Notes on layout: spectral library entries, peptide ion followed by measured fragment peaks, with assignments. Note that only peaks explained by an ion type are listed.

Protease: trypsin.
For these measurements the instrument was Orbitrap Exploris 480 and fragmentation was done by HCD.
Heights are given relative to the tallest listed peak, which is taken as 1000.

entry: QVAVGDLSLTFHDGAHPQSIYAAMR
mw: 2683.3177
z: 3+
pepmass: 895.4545
peaks:
  - {x: 101.072, i: 144, ann: "a1"}
  - {x: 110.072, i: 196, ann: "imm. H"}
  - {x: 120.082, i: 162, ann: "imm. F"}
  - {x: 136.076, i: 216, ann: "imm. Y"}
  - {x: 143.119, i: 124, ann: "int(VA-CO)"}
  - {x: 171.114, i: 184, ann: "int(VA)"}
  - {x: 175.120, i: 173, ann: "y1"}
  - {x: 200.140, i: 584, ann: "a2"}
  - {x: 210.125, i: 109, ann: "b2-H2O"}
  - {x: 228.136, i: 493, ann: "b2"}
  - {x: 281.162, i: 181, ann: "b3-H2O"}
  - {x: 282.147, i: 147, ann: "b3-NH3"}
  - {x: 299.173, i: 433, ann: "b3"}
  - {x: 398.244, i: 117, ann: "b4"}
  - {x: 518.770, i: 138, ann: "y9²⁺"}
  - {x: 777.369, i: 356, ann: "y14²⁺"}
  - {x: 811.402, i: 126, ann: "y7"}
  - {x: 850.900, i: 215, ann: "y15²⁺"}
  - {x: 889.447, i: 229, ann: "p-H2O³⁺"}
  - {x: 889.779, i: 1000, ann: "p-NH3³⁺"}
  - {x: 901.417, i: 240, ann: "y16²⁺"}
  - {x: 957.971, i: 125, ann: "y17²⁺"}
  - {x: 958.475, i: 217, ann: "y17²⁺ iso1"}
  - {x: 1001.482, i: 540, ann: "y18²⁺"}
  - {x: 1036.532, i: 686, ann: "y9"}
  - {x: 1049.506, i: 125, ann: "y19-NH3²⁺"}
  - {x: 1058.037, i: 358, ann: "y19²⁺"}
  - {x: 1115.542, i: 124, ann: "y20²⁺"}
  - {x: 1144.070, i: 891, ann: "y21²⁺"}
  - {x: 1173.597, i: 174, ann: "y10"}
  - {x: 1193.589, i: 297, ann: "y22²⁺"}
  - {x: 1194.098, i: 499, ann: "y22²⁺ iso1"}
  - {x: 1220.612, i: 254, ann: "y23-NH3²⁺"}
  - {x: 1229.102, i: 659, ann: "y23²⁺"}
  - {x: 1301.621, i: 162, ann: "y12"}
  - {x: 1416.681, i: 139, ann: "y13"}
Probability: 0.99

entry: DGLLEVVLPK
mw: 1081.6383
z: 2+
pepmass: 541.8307
peaks:
  - {x: 129.103, i: 49, ann: "y1-H2O"}
  - {x: 130.088, i: 19, ann: "y1-NH3"}
  - {x: 143.119, i: 20, ann: "int(GL-CO)"}
  - {x: 145.062, i: 47, ann: "a2"}
  - {x: 147.114, i: 86, ann: "y1"}
  - {x: 171.114, i: 17, ann: "int(GL)"}
  - {x: 173.057, i: 151, ann: "b2"}
  - {x: 199.145, i: 27, ann: "int(VV)"}
  - {x: 199.182, i: 96, ann: "int(LL-CO)"}
  - {x: 211.145, i: 22, ann: "int(LP)"}
  - {x: 215.140, i: 51, ann: "int(LE-CO)"}
  - {x: 226.155, i: 101, ann: "y2-H2O"}
  - {x: 227.177, i: 43, ann: "int(LL)"}
  - {x: 229.120, i: 48, ann: "int(EV)"}
  - {x: 243.135, i: 125, ann: "int(LE)"}
  - {x: 244.167, i: 1000, ann: "y2"}
  - {x: 258.146, i: 268, ann: "a3"}
  - {x: 268.132, i: 15, ann: "b3-H2O"}
  - {x: 286.141, i: 699, ann: "b3"}
  - {x: 310.180, i: 28, ann: "int(EVV-H2O)"}
  - {x: 312.230, i: 17, ann: "int(VVL)"}
  - {x: 328.189, i: 171, ann: "int(EVV)"}
  - {x: 339.242, i: 21, ann: "y3-H2O"}
  - {x: 342.205, i: 148, ann: "int(LEV)"}
  - {x: 357.252, i: 333, ann: "y3"}
  - {x: 399.227, i: 59, ann: "b4"}
  - {x: 441.274, i: 252, ann: "int(LEVV)"}
  - {x: 455.286, i: 92, ann: "int(LLEV)"}
  - {x: 456.320, i: 154, ann: "y4"}
  - {x: 500.276, i: 21, ann: "a5"}
  - {x: 510.258, i: 18, ann: "b5-H2O"}
  - {x: 528.272, i: 68, ann: "b5"}
  - {x: 555.389, i: 350, ann: "y5"}
  - {x: 599.345, i: 20, ann: "a6"}
  - {x: 627.336, i: 55, ann: "b6"}
  - {x: 666.425, i: 72, ann: "y6-H2O"}
  - {x: 684.433, i: 926, ann: "y6"}
  - {x: 726.408, i: 19, ann: "b7"}
  - {x: 779.507, i: 19, ann: "y7-H2O"}
  - {x: 797.518, i: 972, ann: "y7"}
  - {x: 910.596, i: 36, ann: "y8"}
Probability: 0.99